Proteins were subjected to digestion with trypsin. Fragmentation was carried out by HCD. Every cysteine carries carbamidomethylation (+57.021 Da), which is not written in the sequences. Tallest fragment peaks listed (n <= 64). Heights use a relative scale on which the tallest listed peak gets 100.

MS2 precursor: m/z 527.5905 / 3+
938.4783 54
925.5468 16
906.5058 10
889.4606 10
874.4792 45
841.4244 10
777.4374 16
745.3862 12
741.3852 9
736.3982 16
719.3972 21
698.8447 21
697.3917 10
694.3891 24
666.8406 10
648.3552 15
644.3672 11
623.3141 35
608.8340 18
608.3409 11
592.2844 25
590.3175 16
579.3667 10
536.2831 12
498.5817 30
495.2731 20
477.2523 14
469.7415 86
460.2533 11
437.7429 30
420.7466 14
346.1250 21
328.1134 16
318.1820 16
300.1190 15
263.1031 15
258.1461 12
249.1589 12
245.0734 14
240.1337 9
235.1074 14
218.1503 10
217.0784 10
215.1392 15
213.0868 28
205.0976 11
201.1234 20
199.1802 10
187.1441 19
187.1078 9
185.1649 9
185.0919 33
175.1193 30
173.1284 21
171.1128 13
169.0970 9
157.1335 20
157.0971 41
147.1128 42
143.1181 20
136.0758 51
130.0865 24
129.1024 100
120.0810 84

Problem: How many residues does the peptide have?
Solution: A total of 13 residues.

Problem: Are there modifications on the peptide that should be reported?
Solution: Yes, namely oxidation on M8.

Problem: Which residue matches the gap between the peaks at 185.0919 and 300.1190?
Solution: A difference of 115.0271 is observed; it matches aspartate (D), residue mass 115.0269.

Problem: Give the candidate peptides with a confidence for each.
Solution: SPDETLPM[Oxidation]DYLKR
Estimated confidence: near certain

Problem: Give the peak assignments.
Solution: [(469.74, "y7++"), (938.48, "y7"), (136.08, "immonium Y"), (874.48, "y7-CH4SO"), (157.10, "a2"), (185.09, "b2"), (175.12, "y1"), (498.58, "y12+++"), (437.74, "y7-CH4SO++"), (694.39, "y5"), (346.13, "int(DET)"), (698.84, "y11++"), (328.11, "int(DET-H2O)"), (300.12, "b3"), (579.37, "y4"), (666.84, "y11-CH4SO++"), (841.42, "y6")]